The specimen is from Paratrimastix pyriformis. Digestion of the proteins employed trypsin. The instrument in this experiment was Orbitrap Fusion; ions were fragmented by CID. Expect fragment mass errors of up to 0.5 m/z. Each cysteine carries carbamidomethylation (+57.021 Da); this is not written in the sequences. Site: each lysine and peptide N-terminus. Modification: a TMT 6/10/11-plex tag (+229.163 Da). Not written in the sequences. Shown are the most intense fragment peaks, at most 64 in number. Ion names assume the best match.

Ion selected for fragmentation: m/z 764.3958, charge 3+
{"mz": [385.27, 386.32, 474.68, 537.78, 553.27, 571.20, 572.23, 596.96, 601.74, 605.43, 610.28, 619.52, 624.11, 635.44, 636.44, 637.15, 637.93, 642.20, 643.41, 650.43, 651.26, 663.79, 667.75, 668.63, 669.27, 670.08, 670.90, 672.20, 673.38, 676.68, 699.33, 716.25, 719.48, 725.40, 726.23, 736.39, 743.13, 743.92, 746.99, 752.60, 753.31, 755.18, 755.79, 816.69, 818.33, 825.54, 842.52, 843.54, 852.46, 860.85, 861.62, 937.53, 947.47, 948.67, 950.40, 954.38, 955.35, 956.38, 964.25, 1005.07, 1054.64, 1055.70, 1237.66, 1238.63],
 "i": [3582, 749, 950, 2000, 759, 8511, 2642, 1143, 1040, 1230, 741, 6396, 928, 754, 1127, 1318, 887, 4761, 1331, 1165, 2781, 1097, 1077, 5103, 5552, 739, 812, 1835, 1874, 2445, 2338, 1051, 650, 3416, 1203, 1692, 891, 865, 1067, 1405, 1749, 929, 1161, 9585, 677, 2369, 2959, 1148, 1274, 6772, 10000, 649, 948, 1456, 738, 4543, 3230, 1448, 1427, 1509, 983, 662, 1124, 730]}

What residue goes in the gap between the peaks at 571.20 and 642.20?
A difference of 71.00 is observed; it matches alanine (A), residue mass 71.04.

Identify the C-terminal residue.
H = histidine.

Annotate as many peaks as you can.
y3 = 385.27 | y4 = 571.20 | y5 = 642.20 | y6 = 755.18 | y7 = 842.52 | y9 = 1054.64 | b9 = 1237.66 | b9(2+) = 619.52 | b10(2+) = 669.27 | b11(2+) = 725.40 | b13(2+) = 825.54 | b14(2+) = 860.85 | b15(2+) = 954.38 | y4-H2O = 553.27 | y8-H2O = 937.53 | b9-H2O(2+) = 610.28 | b13-H2O(2+) = 816.69 | y3 13C = 386.32 | y4 13C = 572.23 | y7 13C = 843.54 | y9 13C = 1055.70 | b9 13C = 1238.63

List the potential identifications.
EASLLCNGYVLSLAWTQH [firm]

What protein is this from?
E3 ubiquitin-protein ligase HERC2 (PAPYR_6903, A0ABQ8UH86), residues 35 to 52.

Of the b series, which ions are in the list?
b9, b10, b11, b13, b14 and b15.

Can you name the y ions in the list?
y3, y4, y5, y6, y7 and y9.